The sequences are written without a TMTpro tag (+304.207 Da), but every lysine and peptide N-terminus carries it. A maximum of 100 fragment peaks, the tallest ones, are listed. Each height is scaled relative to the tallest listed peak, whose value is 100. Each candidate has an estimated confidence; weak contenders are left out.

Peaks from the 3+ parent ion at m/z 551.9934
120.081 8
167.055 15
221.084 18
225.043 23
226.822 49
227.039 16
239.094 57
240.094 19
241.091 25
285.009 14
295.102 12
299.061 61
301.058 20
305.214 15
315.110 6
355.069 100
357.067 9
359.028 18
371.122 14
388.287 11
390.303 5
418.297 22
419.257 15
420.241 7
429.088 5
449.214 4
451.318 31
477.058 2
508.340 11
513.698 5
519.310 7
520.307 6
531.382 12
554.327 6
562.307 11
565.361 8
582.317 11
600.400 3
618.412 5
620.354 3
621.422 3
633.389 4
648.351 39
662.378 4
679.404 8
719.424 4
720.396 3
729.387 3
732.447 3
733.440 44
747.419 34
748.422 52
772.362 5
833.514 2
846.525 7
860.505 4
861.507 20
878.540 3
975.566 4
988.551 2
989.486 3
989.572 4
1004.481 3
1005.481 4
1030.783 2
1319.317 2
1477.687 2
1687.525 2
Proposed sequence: LISDLENNK (secure)
PTMs: only the fixed ones; Formula: C60[13C]14H126N14[15N]4O23; Error: -0.6 ppm; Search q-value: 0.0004; Precursor neutral mass: 1652.958 Da
Labelled peaks: b4 733.440, y1 451.318, b1 418.297, whole tag 305.214, b2 531.382, y2 565.361, y3 679.404, b5 846.525, a1 390.303, b3 618.412, y3-NH3 662.378, b6 975.566, b3-H2O 600.400

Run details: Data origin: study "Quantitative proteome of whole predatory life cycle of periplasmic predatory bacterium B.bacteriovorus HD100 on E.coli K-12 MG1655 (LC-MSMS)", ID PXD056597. Sample from Bdellovibrio bacteriovorus HD100. The sample: strain: HD100 and K-12 MG1655; material: cell pellet; genotype: wild type; medium: Ca/HEPES buffer. Digestion of the proteins employed trypsin. Tandem mass spectra were obtained on Orbitrap Fusion Lumos.